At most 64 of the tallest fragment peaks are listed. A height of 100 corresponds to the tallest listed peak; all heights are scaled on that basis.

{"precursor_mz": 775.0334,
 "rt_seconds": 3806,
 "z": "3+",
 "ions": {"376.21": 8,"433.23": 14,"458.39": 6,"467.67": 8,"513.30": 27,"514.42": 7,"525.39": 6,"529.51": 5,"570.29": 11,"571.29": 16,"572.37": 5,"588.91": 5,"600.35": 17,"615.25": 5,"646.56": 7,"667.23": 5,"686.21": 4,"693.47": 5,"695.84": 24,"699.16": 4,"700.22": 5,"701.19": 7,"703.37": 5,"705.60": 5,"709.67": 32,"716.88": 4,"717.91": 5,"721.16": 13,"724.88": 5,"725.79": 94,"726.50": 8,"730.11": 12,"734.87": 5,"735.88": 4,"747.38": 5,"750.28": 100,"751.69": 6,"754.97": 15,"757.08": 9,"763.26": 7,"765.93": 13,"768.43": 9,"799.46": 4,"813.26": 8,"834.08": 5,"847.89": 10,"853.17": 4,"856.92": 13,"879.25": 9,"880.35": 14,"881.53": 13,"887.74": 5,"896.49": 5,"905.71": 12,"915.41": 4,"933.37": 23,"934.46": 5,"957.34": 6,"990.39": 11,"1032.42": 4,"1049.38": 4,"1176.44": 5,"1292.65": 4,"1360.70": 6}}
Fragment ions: 513.30 [y(4)+]; 695.84 [y(12)++]; 933.37 [b(8)+]; 600.35 [y(5)+]; 571.29 [b(4)-H2O+]; 433.23 [y(8)++]; 856.92 [b(16)-H3PO4++]; 730.11 [b(12)++]; 905.71 [b(17)-H3PO4++ or b(16)++]; 990.39 [b(9)+ or y(19)++]; 847.89 [y(17)-H3PO4++]; 768.43 [y(7)+]; 467.67 [y(9)-H3PO4++ or b(8)++]; 514.42 [y(4)+ isotope]; 525.39 [y(10)-H3PO4++]; 1360.70 [b(12)-H3PO4+]; 747.38 [b(6)+]; 1176.44 [b(10)+]; 667.23 [y(11)++]; 588.91 [b(10)++]; 896.49 [y(17)++]; 1032.42 [y(9)+]; 915.41 [b(8)-H2O+]; 1292.65 [y(12)-H3PO4+]
Peptide matches:
  [TMT6plex]-NSTGGTSVGWDS[Phospho]PPASPLQR: 0.98
Mods: a TMT 6/10/11-plex tag on the N-terminus and phosphorylation on S12; Chemical formula: C93[13C]4H153N27[15N]O36P; Matched intensity: 34%; Cleavages seen: 10 of 19; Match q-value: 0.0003; Precursor neutral mass: 2322.078 Da; Order not shown by the fragments: N1-T3, G4-T6, S7-V8, P14-A15, P17-R20

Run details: Material from Homo sapiens was analysed. Sample conditions: strain: HEK293T; material: cells; extract: phosphopeptide enrichment (Fe-NTA); fraction: 5. Digestion was done with trypsin. Tandem mass spectra were obtained on Orbitrap Fusion Lumos by means of CID fragmentation. MS2 resolution: low (0.5 m/z tolerance).